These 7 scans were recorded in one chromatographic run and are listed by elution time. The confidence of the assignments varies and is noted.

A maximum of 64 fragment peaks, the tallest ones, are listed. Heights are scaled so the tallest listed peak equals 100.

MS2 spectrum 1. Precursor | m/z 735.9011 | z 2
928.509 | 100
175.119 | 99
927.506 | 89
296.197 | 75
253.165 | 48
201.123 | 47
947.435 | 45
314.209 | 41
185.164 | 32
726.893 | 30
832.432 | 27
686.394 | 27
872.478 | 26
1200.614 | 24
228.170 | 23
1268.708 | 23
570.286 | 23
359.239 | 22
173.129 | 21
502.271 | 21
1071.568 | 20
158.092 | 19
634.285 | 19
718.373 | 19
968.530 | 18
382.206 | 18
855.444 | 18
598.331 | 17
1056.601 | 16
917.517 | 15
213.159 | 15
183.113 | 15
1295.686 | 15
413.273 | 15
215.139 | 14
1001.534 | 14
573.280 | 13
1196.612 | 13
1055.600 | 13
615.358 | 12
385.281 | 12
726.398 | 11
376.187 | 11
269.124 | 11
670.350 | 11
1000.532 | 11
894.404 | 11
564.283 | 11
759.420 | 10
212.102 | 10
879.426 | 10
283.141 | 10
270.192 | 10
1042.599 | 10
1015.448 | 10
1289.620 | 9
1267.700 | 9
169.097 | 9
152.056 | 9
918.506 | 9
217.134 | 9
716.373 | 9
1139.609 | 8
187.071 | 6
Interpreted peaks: 175.119 y1+; 253.165 b2-NH3+; 726.893 prec-NH3++; 686.394 y7+; 872.478 y8+; 1200.614 y11+; 502.271 y5+; 1071.568 y10+; 158.092 y1-NH3+; 968.530 b8+; 382.206 b3-NH3+; 855.444 b7+; 598.331 b5+; 1295.686 b12+; 1001.534 y9+ isotope; 1196.612 b11+; 615.358 y6+; 726.398 prec-H2O++; 670.350 y12-NH3++; 1000.532 y9+; 270.192 b2+
Hits:
#1 LREAQWALGNGVR at M+1	probable, 90%

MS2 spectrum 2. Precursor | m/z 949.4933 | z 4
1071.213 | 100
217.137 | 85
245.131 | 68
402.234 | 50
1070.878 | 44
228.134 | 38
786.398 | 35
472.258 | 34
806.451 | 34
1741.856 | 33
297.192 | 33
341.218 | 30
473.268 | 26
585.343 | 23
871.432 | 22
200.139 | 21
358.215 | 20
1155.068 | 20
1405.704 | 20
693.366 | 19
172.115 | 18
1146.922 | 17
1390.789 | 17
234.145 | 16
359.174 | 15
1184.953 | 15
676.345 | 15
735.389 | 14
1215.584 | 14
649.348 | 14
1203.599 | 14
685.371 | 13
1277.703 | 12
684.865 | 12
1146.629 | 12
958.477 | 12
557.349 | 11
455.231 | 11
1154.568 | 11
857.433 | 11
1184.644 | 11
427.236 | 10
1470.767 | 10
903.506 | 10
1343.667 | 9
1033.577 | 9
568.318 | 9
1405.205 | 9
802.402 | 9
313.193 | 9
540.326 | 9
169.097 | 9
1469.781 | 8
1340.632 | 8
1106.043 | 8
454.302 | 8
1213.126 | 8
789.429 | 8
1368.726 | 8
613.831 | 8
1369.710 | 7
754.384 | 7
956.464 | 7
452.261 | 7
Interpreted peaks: none
Hits: unknown

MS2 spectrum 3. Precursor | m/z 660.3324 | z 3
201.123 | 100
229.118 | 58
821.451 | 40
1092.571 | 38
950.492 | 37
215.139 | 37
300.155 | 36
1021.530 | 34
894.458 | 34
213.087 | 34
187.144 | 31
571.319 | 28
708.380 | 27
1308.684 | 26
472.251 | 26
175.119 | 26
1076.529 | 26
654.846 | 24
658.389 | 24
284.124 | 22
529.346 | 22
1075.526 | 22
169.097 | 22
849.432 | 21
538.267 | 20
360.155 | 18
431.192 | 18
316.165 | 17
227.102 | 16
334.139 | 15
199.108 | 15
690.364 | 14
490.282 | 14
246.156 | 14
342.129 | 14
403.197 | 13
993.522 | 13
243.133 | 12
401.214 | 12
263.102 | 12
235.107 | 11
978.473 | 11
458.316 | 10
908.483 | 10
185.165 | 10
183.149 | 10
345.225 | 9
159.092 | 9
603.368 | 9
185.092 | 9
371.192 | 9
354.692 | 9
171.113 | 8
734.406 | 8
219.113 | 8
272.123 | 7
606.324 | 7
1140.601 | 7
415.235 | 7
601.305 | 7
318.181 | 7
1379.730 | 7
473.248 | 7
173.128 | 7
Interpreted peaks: none
Hits: none found
A peptide near this m/z would explain some peaks: APDFAVAPAFVWHVAPER (3+), giving 169.097 b2+; 175.119 y1+; 284.124 b3+; 401.214 y3+; 431.192 b4+; 472.251 y4+; 571.319 y5+; 708.380 y6+; 894.458 y7+; 993.522 y8+; 1140.601 y9+; 1308.684 y11+; 1379.730 y12+

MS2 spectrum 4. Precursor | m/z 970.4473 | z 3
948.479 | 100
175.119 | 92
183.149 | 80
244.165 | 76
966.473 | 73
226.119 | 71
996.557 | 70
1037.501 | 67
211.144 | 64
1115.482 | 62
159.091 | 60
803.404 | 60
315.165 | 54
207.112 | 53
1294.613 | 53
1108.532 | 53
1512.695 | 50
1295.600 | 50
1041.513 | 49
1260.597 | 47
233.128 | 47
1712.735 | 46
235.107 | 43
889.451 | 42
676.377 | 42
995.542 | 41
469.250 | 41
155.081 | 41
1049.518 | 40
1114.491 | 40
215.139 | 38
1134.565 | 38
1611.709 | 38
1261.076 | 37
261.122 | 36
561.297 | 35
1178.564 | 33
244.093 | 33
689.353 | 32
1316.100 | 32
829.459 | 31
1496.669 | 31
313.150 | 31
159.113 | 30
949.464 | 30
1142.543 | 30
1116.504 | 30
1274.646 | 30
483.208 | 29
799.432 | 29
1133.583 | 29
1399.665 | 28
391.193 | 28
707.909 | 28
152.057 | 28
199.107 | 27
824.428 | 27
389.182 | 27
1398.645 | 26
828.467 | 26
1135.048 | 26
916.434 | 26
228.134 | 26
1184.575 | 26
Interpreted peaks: none
Hits: no peptide assigned

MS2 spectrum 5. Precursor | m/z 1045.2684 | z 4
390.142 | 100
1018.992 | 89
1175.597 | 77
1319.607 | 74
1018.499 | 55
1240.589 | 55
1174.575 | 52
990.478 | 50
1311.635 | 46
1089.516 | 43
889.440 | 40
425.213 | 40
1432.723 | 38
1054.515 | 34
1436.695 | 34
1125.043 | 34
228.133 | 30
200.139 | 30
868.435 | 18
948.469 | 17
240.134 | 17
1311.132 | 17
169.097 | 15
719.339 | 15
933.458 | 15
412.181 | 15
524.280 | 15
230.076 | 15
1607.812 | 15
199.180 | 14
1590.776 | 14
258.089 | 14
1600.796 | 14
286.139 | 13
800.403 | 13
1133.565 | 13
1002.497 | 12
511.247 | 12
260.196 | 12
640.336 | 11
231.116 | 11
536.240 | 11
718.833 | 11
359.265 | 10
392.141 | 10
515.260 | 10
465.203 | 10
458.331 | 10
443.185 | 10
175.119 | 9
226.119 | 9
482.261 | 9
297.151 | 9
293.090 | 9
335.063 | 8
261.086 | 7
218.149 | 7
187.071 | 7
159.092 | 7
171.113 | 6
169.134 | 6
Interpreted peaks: none
Hits: no peptide assigned

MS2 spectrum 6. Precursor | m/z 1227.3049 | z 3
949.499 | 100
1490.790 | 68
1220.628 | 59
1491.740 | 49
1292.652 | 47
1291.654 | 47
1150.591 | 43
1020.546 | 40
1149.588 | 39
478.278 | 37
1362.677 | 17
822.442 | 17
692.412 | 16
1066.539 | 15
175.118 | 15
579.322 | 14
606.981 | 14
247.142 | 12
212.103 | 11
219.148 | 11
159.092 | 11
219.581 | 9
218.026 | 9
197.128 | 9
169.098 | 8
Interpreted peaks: none
Hits: unassigned

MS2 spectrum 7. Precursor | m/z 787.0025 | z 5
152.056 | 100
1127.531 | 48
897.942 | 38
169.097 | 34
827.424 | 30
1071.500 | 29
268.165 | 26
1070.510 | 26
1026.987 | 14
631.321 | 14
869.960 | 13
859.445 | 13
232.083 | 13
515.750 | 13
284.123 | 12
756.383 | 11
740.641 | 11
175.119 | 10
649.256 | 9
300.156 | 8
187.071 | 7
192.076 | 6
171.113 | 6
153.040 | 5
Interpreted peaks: none
Hits: none found

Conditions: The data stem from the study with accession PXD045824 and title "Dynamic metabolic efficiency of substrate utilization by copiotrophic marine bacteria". The study covers Alteromonas macleodii and Ruegeria pomeroyi DSS-3. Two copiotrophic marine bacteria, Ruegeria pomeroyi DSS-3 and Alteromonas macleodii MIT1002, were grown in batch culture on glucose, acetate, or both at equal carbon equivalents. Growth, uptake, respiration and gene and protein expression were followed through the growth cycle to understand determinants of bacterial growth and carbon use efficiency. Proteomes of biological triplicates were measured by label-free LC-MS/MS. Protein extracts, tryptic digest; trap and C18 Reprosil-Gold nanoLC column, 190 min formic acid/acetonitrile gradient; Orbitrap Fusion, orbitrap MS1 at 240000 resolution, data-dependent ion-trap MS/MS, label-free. Digest: trypsin. MS/MS acquired on Orbitrap Fusion.